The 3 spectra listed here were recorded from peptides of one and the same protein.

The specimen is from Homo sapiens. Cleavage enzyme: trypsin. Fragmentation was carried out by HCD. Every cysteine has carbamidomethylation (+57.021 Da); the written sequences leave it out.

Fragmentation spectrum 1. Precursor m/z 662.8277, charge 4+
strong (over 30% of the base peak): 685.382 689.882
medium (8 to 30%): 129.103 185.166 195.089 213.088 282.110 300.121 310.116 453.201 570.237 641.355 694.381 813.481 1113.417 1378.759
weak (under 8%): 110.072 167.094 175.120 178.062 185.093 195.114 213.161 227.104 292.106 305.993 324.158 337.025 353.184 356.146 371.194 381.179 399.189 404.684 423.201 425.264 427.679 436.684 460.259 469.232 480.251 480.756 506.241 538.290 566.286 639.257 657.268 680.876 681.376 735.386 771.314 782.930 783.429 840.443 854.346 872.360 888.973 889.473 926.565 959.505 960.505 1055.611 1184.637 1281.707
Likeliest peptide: GHDLM(ox)SNTPDSVPPEELKPYHIR
Chance of being right: 0.99
Peaks accounted for:
110.072	Imm-H
167.094	a2
175.120	y1
185.093	internal PD-28
195.089	b2
195.114	internal PP
213.088	internal PD
227.104	internal PE
282.110	internal PDS-18
292.106	b3-18
300.121	internal PDS
310.116	b3
324.158	internal PPE
356.146	internal PEE
399.189	internal PDSV
423.201	b4
425.264	y3
427.679	b8-18^2
436.684	b8^2
453.201	internal PPEE
460.259	y11^3
469.232	internal PEEL
506.241	b5-64
566.286	internal PPEEL
570.237	b5
639.257	b6-18
641.355	y10^2
657.268	b6
680.876	y11-18^2
681.376	y11-18^2 iso1
685.382	y5
689.882	y11^2
694.381	internal PPEELK
771.314	b7
782.930	y13^2
783.429	y13^2 iso1
813.481	y6
840.443	y14^2
854.346	b8-18
872.360	b8
888.973	y15^2
889.473	y15^2 iso1
926.565	y7
1055.611	y8
1281.707	y10
1378.759	y11

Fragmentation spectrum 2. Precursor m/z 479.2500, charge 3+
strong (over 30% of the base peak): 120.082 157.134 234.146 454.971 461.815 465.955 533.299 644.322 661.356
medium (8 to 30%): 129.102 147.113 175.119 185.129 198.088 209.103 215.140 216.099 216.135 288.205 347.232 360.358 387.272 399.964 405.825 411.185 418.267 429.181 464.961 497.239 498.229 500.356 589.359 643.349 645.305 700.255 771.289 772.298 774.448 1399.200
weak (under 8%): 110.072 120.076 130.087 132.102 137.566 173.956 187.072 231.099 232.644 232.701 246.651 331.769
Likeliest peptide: NTEIGFLQDALSK
Chance of being right: 0.90
Peaks accounted for:
120.082	Imm-F
129.102	y1-18
130.087	y1-17
147.113	y1
157.134	internal AL-28
185.129	internal AL
187.072	internal DA
198.088	b2-18
216.099	b2
216.135	y2-18
231.099	internal TE
234.146	y2
347.232	y3
418.267	y4
497.239	b5-18
498.229	b5-17
533.299	y5
643.349	y6-18
644.322	y6-17
661.356	y6
774.448	y7

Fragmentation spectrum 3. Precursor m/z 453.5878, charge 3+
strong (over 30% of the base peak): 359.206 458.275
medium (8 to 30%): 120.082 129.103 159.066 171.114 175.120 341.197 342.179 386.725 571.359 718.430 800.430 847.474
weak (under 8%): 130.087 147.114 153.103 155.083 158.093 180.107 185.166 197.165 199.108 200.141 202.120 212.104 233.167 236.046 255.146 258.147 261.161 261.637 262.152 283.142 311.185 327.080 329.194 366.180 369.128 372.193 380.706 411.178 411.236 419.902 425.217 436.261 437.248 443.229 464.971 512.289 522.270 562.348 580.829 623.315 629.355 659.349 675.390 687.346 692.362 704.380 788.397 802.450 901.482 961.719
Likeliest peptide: TPGGAKEFLVPSR
Chance of being right: 0.99
Peaks accounted for:
120.082	Imm-F
155.083	internal PG
158.093	y1-17
171.114	a2
175.120	y1
180.107	y3^2
199.108	b2
200.141	internal AK
212.104	internal PGG
233.167	internal FL-28
258.147	internal KE
261.161	internal FL
262.152	y2
283.142	internal PGGA
341.197	y3-18
342.179	y3-17
359.206	y3
366.180	b5-18
411.236	internal PGGAK
419.902	y12^3
458.275	y4
512.289	b6
571.359	y5
580.829	y11^2
623.315	b7-18
629.355	y12^2
718.430	y6
788.397	b8
847.474	y7
901.482	b9

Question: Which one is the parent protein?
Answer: Aspartate--tRNA ligase, mitochondrial (DARS2, Q6PI48).

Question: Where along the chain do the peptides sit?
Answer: TPGGAKEFLVPSR (219-231), NTEIGFLQDALSK (350-362), GHDLMSNTPDSVPPEELKPYHIR (610-632).

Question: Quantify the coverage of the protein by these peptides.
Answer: 49/645 residues (8%).